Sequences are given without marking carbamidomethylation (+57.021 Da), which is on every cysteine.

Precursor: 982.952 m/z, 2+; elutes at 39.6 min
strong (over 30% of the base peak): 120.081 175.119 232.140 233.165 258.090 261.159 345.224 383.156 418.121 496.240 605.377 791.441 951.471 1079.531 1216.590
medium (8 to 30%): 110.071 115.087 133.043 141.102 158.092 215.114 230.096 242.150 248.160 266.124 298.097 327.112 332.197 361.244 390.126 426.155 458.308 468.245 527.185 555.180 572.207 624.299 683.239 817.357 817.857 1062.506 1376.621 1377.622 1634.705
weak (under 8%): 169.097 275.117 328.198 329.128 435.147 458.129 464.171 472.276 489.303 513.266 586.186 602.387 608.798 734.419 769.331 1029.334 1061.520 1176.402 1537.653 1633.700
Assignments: 175.119 is y1 +R; 232.140 is y2 +G; 345.224 is y3 +I; 458.308 is y4 +I; 605.377 is y5 +F; 734.419 is y6 +E; 791.441 is y7 +G; 951.471 is y8 +C; 1079.531 is y9 +Q; 1216.590 is y10 +H; 608.798 is y10(2+); 1376.621 is y11 +C; 1633.700 is y13 +PC; 817.357 is y13(2+); 261.159 is b2 +LF; 332.197 is b3 +A; 158.092 is y1-NH3; 215.114 is y2-NH3; 328.198 is y3-NH3; 1061.520 is y9-H2O; 1062.506 is y9-NH3; 233.165 is a2; 141.102 is internal-AP-CO; 169.097 is internal-AP; 230.096 is internal-PC-CO; 258.090 is internal-PC; 266.124 is internal-HQ; 298.097 is internal-CH; 329.128 is internal-APC; 418.121 is internal-PCC; 426.155 is internal-CHQ; 458.129 is internal-CCH; 555.180 is internal-PCCH; 586.186 is internal-CCHQ; 683.239 is internal-PCCHQ; 110.071 is imm H; 120.081 is imm F; 133.043 is imm C(cam); 817.857 is y13(2+) iso1; 1377.622 is y11 iso1; 1634.705 is y13 iso1
Possible identities: {"LFAPCCHQCGEFIIGR": 0.99}
Share of listed intensity explained: 76%; Backbone bonds with an ion: 13 of 15; Species: Homo sapiens

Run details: Biological source: Homo sapiens. Sample details: clinical group: histologically normal; time: adult; material: platelets; extract: basic reversed-phase peptide fractionation; method: basic reversed-phase fractionation, LTQ Orbitrap Velos; fraction: 01. MS2 fragmentation method: HCD.